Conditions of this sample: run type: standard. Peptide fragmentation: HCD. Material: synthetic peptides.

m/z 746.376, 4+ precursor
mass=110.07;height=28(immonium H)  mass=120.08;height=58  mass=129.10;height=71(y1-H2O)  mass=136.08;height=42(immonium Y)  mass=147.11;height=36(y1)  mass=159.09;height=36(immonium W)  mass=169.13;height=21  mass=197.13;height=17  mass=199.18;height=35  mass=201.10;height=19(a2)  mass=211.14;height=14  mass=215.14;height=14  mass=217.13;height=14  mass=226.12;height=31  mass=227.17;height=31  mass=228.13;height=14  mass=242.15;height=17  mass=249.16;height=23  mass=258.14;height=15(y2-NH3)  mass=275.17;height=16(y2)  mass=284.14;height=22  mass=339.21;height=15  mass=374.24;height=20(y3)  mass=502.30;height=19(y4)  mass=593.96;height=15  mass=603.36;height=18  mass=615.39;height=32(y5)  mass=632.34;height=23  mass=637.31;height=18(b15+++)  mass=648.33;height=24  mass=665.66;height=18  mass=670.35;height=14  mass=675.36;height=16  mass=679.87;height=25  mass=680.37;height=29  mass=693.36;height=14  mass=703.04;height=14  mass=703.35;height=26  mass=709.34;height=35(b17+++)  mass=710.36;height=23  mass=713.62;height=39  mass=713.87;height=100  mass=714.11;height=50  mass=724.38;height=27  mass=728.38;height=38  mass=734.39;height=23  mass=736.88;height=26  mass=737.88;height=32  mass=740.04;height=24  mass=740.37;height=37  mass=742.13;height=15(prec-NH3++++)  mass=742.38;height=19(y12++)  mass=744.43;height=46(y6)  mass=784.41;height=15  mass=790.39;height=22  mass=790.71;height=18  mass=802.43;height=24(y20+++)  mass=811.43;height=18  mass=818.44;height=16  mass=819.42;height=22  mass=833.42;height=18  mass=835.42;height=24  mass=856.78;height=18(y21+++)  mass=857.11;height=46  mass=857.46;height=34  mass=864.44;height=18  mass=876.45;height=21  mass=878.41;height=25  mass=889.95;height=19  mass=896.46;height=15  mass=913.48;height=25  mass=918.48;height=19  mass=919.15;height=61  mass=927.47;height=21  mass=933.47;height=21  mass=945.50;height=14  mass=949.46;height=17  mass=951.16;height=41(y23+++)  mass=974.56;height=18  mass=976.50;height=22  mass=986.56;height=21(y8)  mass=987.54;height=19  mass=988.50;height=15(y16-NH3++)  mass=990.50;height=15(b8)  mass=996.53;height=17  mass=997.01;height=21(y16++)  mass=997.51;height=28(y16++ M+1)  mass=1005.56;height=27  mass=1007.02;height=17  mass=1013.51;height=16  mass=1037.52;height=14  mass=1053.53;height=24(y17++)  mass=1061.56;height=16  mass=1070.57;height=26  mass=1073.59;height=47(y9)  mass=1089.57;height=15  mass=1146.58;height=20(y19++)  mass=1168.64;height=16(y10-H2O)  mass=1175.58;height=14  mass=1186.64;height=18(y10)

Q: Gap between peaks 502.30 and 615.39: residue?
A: Peak-to-peak difference 113.09; matches leucine or isoleucine (L/I), residue mass 113.08.

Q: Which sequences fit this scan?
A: MPWYLSVIHEKDHC[Carbamidomethyl]LSELEIQVQK
How sure: 99%

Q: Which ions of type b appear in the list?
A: b8, b15 and b17.

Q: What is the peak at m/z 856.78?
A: The ion y21+++ gives the peak at m/z 856.78; it corresponds to the last 21 residues (YLSVIHEKDHCLSELEIQVQK), charge 3+.